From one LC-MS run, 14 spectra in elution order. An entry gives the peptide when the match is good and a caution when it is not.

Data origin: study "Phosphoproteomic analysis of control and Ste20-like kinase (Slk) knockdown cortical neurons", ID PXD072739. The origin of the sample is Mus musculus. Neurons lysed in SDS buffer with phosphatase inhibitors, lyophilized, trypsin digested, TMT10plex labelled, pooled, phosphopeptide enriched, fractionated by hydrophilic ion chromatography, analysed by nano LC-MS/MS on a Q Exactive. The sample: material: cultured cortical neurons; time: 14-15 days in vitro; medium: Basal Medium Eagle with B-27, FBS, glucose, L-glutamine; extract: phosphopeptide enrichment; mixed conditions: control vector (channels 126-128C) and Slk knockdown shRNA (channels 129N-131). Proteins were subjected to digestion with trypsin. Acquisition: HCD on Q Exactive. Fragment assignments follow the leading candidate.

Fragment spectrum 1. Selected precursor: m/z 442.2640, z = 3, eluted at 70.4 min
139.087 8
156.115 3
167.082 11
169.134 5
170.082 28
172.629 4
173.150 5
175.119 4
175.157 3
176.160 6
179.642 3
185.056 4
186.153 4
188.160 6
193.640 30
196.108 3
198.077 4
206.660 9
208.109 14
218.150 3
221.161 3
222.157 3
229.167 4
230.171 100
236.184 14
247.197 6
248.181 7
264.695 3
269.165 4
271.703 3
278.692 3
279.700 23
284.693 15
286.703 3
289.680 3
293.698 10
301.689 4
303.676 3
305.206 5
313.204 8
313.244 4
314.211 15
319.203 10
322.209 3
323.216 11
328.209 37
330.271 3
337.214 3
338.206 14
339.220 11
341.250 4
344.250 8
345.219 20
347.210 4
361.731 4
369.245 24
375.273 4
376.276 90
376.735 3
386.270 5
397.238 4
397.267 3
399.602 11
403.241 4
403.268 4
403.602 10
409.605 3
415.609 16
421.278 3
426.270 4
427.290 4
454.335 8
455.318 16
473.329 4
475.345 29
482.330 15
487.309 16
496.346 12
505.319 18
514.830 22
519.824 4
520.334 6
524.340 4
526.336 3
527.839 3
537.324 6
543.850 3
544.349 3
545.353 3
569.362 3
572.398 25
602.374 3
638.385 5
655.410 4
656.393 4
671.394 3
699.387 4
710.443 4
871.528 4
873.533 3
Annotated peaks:
193.640 b1^2
230.171 whole tag
284.693 b3-H2O^2
286.703 y3^2
293.698 b3^2
328.209 b4-H3PO4^2
376.276 y1
376.735 b5-H3PO4^2
386.270 b1
409.605 precursor-H3PO4^3
426.270 b6-H3PO4^2
475.345 y2
482.330 b2-NH3
569.362 b3-NH3
572.398 y3
655.410 b4-H3PO4
Ranking:
1. [+229.1629]-RLSS[+79.9663]PVK[+229.1629] (confidence 80%)
2. [+229.1629]-RLS[+79.9663]SPVK[+229.1629] (confidence 15%)

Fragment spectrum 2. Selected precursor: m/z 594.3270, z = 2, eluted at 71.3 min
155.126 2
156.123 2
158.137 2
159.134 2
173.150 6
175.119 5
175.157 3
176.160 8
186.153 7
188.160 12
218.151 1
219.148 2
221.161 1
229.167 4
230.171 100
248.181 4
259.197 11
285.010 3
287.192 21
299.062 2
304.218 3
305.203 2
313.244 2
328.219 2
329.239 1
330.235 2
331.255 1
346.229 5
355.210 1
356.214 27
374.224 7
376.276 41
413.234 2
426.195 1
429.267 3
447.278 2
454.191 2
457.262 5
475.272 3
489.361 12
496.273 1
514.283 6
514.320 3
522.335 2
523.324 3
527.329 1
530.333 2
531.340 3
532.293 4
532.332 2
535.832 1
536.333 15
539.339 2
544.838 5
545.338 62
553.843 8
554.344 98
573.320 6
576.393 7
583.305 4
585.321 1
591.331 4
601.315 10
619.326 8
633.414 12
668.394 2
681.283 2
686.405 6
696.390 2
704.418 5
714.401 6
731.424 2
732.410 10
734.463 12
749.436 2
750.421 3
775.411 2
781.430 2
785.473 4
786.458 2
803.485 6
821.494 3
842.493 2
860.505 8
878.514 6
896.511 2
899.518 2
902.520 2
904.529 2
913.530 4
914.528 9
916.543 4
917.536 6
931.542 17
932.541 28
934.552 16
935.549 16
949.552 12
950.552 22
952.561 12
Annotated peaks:
230.171 whole tag
259.197 a1
287.192 b1
356.214 b2-H3PO4
376.276 y1
426.195 a2
454.191 b2
457.262 b3-H3PO4
489.361 y2
514.283 b4-H3PO4
545.338 precursor-H3PO4^2
576.393 y3
585.321 precursor-H2O^2
601.315 b5-H3PO4
633.414 y4
681.283 b5-H2O
714.401 b6-H3PO4
734.463 y5
803.485 y6-H3PO4
Ranking:
1. [+229.1629]-GS[+79.9663]TGSLK[+229.1629] (confidence 95%)

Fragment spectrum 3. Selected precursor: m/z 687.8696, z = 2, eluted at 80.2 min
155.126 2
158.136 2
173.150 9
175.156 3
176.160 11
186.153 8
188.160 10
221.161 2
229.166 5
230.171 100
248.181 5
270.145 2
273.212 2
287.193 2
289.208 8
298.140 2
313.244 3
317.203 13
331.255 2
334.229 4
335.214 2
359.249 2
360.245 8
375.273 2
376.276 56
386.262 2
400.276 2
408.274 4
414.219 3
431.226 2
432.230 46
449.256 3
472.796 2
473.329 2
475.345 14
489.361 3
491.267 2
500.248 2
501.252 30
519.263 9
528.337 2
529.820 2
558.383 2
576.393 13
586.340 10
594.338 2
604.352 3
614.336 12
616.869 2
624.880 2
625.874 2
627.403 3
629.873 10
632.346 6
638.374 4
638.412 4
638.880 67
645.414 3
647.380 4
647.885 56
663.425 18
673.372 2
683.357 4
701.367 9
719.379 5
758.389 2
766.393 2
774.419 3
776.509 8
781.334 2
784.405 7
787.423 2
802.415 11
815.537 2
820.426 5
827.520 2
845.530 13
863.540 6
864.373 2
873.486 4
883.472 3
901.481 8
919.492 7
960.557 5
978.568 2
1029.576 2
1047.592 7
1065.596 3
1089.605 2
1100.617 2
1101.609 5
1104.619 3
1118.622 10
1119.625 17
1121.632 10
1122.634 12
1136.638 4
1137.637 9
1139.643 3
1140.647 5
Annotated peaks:
230.171 whole tag
289.208 a1
317.203 b1
359.249 y1-NH3
376.276 y1
414.219 b2-H2O
432.230 b2
475.345 y2
501.252 b3-H3PO4
558.383 y3-H2O
576.393 y3
614.336 b4-H3PO4
638.880 precursor-H3PO4^2
645.414 y4-H2O
663.425 y4
701.367 b5-H3PO4
776.509 y5
781.334 b5-H2O
802.415 b6-H3PO4
845.530 y6-H3PO4
901.481 b7-H3PO4
960.557 y7-H3PO4
Ranking:
1. [+229.1629]-SDS[+79.9663]LSTVK[+229.1629] (confidence 90%)
2. [+229.1629]-SDSLS[+79.9663]TVK[+229.1629] (confidence 5%)

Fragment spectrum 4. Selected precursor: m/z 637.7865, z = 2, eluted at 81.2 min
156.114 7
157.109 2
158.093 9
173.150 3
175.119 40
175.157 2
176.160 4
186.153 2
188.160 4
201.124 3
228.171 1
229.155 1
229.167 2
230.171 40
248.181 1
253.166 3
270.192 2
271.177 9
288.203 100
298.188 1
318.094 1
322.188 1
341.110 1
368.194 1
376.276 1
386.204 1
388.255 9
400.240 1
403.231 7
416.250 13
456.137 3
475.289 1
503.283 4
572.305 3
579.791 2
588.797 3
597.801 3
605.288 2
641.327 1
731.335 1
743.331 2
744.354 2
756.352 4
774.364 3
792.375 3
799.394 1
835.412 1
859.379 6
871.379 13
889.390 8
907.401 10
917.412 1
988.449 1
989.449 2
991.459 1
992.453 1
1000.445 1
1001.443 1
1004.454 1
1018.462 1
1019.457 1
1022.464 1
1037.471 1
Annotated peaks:
157.109 y1-H2O
158.093 y1-NH3
175.119 y1
230.171 whole tag
270.192 y2-H2O
271.177 y2-NH3
288.203 y2
318.094 int SDD
386.204 y3-NH3
388.255 a1
403.231 y3
416.250 b1
475.289 a2
503.283 b2
572.305 b3-H3PO4
588.797 precursor-H3PO4^2
605.288 y5
774.364 b5-H3PO4
889.390 b6-H3PO4
Ranking:
1. [+229.1629]-WSS[+79.9663]SDDIR (confidence 95%)

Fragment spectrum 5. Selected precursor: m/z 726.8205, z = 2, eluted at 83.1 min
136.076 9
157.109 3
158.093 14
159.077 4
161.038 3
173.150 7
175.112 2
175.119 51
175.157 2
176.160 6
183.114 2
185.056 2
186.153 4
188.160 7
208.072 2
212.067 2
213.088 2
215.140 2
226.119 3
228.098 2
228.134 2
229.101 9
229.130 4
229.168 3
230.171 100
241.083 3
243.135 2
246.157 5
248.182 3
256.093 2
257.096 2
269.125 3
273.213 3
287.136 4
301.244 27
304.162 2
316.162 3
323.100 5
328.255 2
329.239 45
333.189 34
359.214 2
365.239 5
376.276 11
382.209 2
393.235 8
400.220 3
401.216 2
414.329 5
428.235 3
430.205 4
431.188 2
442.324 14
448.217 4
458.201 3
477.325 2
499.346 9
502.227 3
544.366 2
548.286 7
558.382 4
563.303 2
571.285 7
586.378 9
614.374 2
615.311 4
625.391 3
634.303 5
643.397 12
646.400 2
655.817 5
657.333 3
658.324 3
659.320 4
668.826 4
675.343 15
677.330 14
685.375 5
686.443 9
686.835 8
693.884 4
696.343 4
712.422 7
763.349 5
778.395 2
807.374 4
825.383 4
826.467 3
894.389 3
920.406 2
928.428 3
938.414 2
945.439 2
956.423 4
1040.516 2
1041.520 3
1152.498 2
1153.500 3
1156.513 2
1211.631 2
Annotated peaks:
136.076 Imm-Y
157.109 y1-H2O
158.093 y1-NH3
175.119 y1
230.171 whole tag
287.136 y2-NH3
304.162 y2
365.239 a1
393.235 b1
400.220 y3-NH3
548.286 y4
563.303 b3-H3PO4
659.320 y5-H2O
677.330 y5
807.374 b5-H3PO4
938.414 b6-H3PO4
Ranking:
1. [+229.1629]-YTS[+79.9663]DEMLER (confidence 75%)
2. [+229.1629]-YT[+79.9663]SDEMLER (confidence 25%)

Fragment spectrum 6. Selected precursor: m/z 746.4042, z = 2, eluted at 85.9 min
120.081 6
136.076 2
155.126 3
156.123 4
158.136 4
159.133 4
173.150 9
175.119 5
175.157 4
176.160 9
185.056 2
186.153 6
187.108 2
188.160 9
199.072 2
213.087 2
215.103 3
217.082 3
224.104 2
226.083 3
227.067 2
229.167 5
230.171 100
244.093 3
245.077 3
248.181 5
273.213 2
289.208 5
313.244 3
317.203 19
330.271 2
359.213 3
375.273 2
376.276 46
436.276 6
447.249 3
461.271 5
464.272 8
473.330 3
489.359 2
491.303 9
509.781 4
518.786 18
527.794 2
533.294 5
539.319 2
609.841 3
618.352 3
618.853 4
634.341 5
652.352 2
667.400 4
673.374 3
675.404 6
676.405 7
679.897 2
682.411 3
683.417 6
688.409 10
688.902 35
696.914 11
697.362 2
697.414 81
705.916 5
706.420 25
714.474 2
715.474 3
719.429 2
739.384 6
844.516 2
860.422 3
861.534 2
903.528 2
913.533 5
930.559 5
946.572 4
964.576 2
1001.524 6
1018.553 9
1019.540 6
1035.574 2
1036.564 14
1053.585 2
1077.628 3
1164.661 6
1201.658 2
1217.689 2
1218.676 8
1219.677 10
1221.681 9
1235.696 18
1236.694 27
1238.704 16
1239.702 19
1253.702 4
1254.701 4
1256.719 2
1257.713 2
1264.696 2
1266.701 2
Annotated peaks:
120.081 Imm-F
230.171 whole tag
289.208 a1
317.203 b1
376.276 y1
436.276 a2
464.272 b2
491.303 y2
509.781 b7-H3PO4^2
533.294 b3-H3PO4
539.319 y7-H3PO4^2
634.341 b4-H3PO4
697.414 precursor-H3PO4^2
844.516 y5-NH3
861.534 y5
903.528 b6-H3PO4
930.559 y6-H3PO4
1018.553 b7-H3PO4
1077.628 y7-H3PO4
Ranking:
1. [+229.1629]-SFS[+79.9663]TIRDK[+229.1629] (confidence 98%)

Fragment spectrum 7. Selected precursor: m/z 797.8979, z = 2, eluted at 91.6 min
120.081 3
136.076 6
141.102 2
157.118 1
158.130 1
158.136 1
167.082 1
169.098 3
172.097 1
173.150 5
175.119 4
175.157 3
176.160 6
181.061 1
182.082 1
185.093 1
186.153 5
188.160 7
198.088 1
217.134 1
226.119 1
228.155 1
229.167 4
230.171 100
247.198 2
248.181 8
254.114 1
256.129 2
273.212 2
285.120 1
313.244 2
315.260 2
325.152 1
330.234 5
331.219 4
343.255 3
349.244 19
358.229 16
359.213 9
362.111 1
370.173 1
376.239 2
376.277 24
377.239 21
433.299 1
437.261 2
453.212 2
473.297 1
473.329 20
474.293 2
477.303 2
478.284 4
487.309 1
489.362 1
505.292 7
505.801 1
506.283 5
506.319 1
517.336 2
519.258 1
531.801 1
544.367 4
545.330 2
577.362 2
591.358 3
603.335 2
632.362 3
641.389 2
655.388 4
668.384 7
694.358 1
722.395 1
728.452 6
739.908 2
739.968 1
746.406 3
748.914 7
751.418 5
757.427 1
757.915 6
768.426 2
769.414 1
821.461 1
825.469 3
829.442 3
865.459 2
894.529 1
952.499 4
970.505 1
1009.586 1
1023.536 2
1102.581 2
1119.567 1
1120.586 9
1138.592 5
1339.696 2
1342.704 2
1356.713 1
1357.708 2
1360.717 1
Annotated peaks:
120.081 Imm-F
136.076 Imm-Y
230.171 whole tag
256.129 int PAS
349.244 a1
370.173 int PASN
376.277 y1
377.239 b1
474.293 b2
487.309 y2-H2O
517.336 a3
545.330 b3
632.362 b4
668.384 y3
746.406 b5
748.914 precursor-H3PO4^2
751.418 y4-H3PO4
829.442 b6-H3PO4
865.459 y5-H3PO4
952.499 y6-H3PO4
1023.536 y7-H3PO4
1120.586 y8-H3PO4
Ranking:
1. [+229.1629]-FPASNT[+79.9663]YEK[+229.1629] (confidence 99%)

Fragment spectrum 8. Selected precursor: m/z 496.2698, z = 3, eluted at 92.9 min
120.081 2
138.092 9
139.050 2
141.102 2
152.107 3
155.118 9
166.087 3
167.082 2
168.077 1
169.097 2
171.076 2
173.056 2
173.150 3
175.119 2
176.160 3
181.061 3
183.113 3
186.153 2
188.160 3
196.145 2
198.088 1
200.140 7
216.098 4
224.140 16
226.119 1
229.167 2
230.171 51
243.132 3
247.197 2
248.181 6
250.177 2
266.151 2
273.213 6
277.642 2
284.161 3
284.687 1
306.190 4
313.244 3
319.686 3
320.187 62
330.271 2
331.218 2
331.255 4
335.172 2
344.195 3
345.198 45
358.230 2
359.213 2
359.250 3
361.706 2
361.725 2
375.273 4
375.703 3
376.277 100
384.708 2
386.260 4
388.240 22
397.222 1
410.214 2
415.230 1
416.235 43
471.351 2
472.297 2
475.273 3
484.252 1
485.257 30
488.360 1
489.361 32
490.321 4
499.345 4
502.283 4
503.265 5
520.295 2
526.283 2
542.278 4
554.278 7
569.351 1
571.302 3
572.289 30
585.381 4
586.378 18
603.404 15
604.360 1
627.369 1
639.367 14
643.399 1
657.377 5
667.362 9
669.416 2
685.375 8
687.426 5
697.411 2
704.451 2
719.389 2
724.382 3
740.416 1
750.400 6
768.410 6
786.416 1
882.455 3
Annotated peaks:
198.088 int TN-H2O
216.098 int TN
230.171 whole tag
345.198 b1
359.250 y1-NH3
376.277 y1
388.240 a2
416.235 b2
471.351 y2-H2O
475.273 a3
485.257 b3-H2O
489.361 y2
503.265 b3
572.289 b4-H3PO4
586.378 y3-NH3
603.404 y3
685.375 b5-H3PO4
687.426 y4-NH3
704.451 y4
786.416 b6-H3PO4
Ranking:
1. [+229.1629]-DASS[+79.9663]LTNLK[+229.1629] (confidence 85%)
2. [+229.1629]-DAS[+79.9663]SLTNLK[+229.1629] (confidence 15%)

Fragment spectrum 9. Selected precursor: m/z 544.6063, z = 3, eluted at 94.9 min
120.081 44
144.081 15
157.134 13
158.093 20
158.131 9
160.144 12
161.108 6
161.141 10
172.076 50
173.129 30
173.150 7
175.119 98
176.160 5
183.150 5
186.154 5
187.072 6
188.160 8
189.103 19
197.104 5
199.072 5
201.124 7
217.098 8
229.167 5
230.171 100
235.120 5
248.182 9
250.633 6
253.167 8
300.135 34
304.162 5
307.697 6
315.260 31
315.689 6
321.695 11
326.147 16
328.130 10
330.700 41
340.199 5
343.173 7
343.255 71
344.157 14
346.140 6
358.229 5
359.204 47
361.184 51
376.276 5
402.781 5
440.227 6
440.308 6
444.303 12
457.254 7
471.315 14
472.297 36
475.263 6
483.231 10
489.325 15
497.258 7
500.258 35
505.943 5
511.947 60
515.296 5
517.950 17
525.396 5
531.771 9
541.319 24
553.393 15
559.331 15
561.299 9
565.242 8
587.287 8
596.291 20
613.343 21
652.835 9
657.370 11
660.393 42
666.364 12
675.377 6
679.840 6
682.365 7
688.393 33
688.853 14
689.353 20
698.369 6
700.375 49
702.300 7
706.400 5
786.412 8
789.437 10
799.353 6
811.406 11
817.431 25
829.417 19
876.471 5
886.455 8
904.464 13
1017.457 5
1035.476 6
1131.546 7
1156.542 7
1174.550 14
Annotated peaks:
120.081 Imm-F
158.093 y1-NH3
173.129 int SL-CO
175.119 y1
187.072 int GE
201.124 int SL
230.171 whole tag
250.633 y4-NH3^2
304.162 y2
315.260 a1
315.689 y5^2
343.173 y3-H2O
343.255 b1
344.157 y3-NH3
359.204 y6^2
361.184 y3
444.303 a2
472.297 b2
497.258 y8^2
500.258 y4-NH3
511.947 precursor-H3PO4^3
531.771 y9-H3PO4^2
541.319 b3-H3PO4
596.291 y10-H3PO4^2
613.343 y5-NH3
688.393 b4-H3PO4
700.375 y6-NH3
817.431 b5-H3PO4
829.417 y7-NH3
904.464 b6-H3PO4
Ranking:
1. [+229.1629]-LES[+79.9663]FESLRGER (confidence 98%)

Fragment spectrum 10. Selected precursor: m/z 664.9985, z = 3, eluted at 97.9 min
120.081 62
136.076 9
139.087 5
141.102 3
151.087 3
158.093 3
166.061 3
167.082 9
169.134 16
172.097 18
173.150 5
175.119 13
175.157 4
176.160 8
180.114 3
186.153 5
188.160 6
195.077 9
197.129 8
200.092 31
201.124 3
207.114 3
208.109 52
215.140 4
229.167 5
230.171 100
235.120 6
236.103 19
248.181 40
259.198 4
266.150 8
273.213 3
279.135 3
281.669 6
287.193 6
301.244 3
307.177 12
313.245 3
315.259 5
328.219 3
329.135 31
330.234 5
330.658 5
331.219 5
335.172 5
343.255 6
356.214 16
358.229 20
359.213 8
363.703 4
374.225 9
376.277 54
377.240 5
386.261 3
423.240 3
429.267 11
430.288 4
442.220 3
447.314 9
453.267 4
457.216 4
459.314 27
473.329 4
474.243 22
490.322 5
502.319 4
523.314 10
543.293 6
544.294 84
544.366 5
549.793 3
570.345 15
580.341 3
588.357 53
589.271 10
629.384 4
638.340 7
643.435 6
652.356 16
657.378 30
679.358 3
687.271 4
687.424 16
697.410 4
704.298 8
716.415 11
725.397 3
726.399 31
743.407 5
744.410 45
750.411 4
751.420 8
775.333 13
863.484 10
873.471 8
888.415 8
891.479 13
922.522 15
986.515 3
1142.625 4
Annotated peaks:
120.081 Imm-F
230.171 whole tag
330.234 a1
358.229 b1
376.277 y1
429.267 b2
459.314 y2-CH4SO
523.314 y2
544.294 b3
588.357 y3-CH4SO
629.384 a4
652.356 y3
657.378 b4
687.424 y4-CH4SO
716.415 a5
726.399 b5-H2O
744.410 b5
751.420 y4
863.484 a6
873.471 b6-H2O
891.479 b6
Ranking:
1. [+229.1629]-QADLSFSS[+79.9663]PVEM[+15.9949]K[+229.1629] (confidence 85%)
2. [+229.1629]-QADLSFS[+79.9663]SPVEM[+15.9949]K[+229.1629] (confidence 15%)

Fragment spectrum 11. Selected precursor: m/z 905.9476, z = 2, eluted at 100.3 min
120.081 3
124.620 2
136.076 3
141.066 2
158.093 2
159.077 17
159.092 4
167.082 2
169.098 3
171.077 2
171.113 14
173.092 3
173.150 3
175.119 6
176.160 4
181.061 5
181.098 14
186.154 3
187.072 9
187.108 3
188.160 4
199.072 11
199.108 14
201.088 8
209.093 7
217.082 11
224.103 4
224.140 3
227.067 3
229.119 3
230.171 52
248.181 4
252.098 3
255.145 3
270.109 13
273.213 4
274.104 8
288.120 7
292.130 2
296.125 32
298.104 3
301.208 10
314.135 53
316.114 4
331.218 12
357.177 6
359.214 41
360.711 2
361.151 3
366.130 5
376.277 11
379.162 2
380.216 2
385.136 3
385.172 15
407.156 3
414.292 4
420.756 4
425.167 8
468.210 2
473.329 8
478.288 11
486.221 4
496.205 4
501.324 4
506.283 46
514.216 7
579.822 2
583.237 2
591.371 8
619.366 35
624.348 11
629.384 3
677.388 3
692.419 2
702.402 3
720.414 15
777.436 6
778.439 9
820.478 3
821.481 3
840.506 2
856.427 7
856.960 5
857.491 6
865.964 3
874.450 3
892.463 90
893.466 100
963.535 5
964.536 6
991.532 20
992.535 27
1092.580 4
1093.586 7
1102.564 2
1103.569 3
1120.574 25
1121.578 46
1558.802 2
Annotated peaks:
136.076 Imm-Y
158.093 y1-NH3
175.119 y1
230.171 whole tag
255.145 y2-NH3
273.213 a1
301.208 b1
414.292 b2
473.329 a3
501.324 b3
624.348 y6
629.384 b5
856.427 y8-H3PO4
856.960 precursor-H3PO4^2
857.491 b7
Ranking:
1. [+229.1629]-ALSAGLDYS[+79.9663]PPSAPR (confidence 90%)

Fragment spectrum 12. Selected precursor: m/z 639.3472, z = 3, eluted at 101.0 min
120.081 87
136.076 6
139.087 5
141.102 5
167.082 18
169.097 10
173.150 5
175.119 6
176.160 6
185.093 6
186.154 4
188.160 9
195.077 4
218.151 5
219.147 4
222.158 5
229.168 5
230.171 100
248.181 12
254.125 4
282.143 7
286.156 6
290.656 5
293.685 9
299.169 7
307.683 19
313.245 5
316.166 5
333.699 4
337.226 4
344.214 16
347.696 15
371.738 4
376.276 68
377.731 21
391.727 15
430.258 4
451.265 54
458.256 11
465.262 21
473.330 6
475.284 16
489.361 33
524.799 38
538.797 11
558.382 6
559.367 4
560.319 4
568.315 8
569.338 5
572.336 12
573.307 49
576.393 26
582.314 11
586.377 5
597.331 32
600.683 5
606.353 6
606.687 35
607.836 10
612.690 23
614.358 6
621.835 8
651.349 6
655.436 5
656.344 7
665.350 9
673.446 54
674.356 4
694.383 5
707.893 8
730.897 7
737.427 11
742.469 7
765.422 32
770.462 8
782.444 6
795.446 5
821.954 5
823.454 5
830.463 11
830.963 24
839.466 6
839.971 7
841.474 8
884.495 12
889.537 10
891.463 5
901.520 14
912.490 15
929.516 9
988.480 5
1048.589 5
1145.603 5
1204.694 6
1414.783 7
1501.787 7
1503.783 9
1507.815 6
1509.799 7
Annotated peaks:
120.081 Imm-F
141.102 int PA-CO
167.082 int PS-H2O
169.097 int PA
185.093 int PS
230.171 whole tag
299.169 b3-NH3^2
307.683 b3^2
316.166 int PAF
337.226 y4^2
344.214 b1
347.696 b4-NH3^2
371.738 y5-H3PO4^2
376.276 y1
391.727 b5^2
430.258 a2
458.256 b2
465.262 b6^2
489.361 y2
538.797 b7^2
558.382 y3-H2O
559.367 y3-NH3
573.307 b8-H3PO4^2
576.393 y3
597.331 b3-NH3
606.687 precursor-H3PO4^3
614.358 b3
621.835 b9-H3PO4^2
655.436 y4-H2O
665.350 b10-H3PO4^2
673.446 y4
694.383 b4-NH3
742.469 y5-H3PO4
765.422 b5-NH3
782.444 b5
889.537 y6-H3PO4
901.520 a6
912.490 b6-NH3
929.516 b6
1145.603 b8-H3PO4
1204.694 y9-H3PO4
Ranking:
1. [+229.1629]-NNRPAFFS[+79.9663]PSLK[+229.1629] (confidence 99%)

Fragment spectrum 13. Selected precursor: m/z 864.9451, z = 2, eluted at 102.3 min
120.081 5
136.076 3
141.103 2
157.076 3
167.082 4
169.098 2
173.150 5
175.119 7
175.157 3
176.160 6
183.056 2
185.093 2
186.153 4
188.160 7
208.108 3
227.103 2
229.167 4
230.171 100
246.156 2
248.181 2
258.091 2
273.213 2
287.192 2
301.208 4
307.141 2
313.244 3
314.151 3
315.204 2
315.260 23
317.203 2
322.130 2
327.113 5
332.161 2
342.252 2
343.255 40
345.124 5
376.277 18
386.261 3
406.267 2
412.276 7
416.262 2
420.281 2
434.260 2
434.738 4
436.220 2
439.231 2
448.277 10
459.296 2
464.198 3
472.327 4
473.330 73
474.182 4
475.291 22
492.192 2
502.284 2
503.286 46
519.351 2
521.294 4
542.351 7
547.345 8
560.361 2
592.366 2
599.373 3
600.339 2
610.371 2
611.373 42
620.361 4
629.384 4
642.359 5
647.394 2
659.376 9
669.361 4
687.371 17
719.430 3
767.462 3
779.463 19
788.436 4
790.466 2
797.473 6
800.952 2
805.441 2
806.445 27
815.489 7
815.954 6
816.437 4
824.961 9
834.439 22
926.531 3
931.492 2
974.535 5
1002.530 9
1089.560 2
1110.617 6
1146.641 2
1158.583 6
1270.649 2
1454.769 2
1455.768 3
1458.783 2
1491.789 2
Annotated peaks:
120.081 Imm-F
141.103 int PA-CO
167.082 int PS-H2O
169.098 int PA
185.093 int PS
230.171 whole tag
258.091 int C[+57.0215]P
314.151 int PSF-H2O
315.260 a1
327.113 int C[+57.0215]PS-H2O
332.161 int PSF
343.255 b1
345.124 int C[+57.0215]PS
376.277 y1
473.330 y2
475.291 a2
492.192 int C[+57.0215]PSF
503.286 b2
542.351 y3-H3PO4
600.339 b3
629.384 y4-H3PO4
659.376 a4
669.361 b4-H2O
687.371 b4
797.473 y6-H3PO4
806.445 a5
815.954 precursor-H3PO4^2
816.437 b5-H2O
834.439 b5
931.492 b6
974.535 a7
1002.530 b7
1089.560 b8
1158.583 b9-H3PO4
Ranking:
1. [+229.1629]-LC[+57.0215]PSFPASS[+79.9663]PK[+229.1629] (confidence 90%)
2. [+229.1629]-LC[+57.0215]PSFPAS[+79.9663]SPK[+229.1629] (confidence 10%)

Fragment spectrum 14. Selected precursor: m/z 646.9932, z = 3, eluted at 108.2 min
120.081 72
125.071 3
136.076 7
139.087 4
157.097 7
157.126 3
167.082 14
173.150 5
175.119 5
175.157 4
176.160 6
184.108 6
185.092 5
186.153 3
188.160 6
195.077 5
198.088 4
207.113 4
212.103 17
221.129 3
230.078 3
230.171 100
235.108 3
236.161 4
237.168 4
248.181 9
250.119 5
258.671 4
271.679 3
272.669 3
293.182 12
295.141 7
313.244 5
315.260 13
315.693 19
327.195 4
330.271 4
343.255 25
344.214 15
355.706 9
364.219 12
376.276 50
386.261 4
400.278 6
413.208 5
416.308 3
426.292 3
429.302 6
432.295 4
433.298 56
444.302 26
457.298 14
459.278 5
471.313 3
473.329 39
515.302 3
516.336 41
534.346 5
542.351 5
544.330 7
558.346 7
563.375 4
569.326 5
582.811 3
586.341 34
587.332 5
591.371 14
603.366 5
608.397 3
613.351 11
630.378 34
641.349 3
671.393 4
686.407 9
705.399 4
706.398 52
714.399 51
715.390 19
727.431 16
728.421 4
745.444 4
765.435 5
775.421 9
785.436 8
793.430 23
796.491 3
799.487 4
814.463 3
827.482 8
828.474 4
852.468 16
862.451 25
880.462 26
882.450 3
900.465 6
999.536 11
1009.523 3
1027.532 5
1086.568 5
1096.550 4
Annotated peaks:
120.081 Imm-F
157.097 int SP-CO
167.082 int SP-H2O
184.108 int PN-CO
185.092 int SP
207.113 int SF-CO
212.103 int PN
230.171 whole tag
235.108 int SF
258.671 y3-H3PO4^2
315.260 a1
315.693 y4-H3PO4^2
343.255 b1
364.219 y5-H3PO4^2
376.276 y1
413.208 y5^2
416.308 a2
426.292 b2-H2O
433.298 y2
444.302 b2
516.336 y3-H3PO4
563.375 a3
591.371 b3
630.378 y4-H3PO4
706.398 b4
727.431 y5-H3PO4
765.435 a5
775.421 b5-H2O
793.430 b5
814.463 y6-H3PO4
852.468 a6
862.451 b6-H2O
880.462 b6
999.536 a7
1009.523 b7-H2O
1027.532 b7
1096.550 b8-H2O
Ranking:
1. [+229.1629]-LTFDSSFSPNT[+79.9663]GK[+229.1629] (confidence 95%)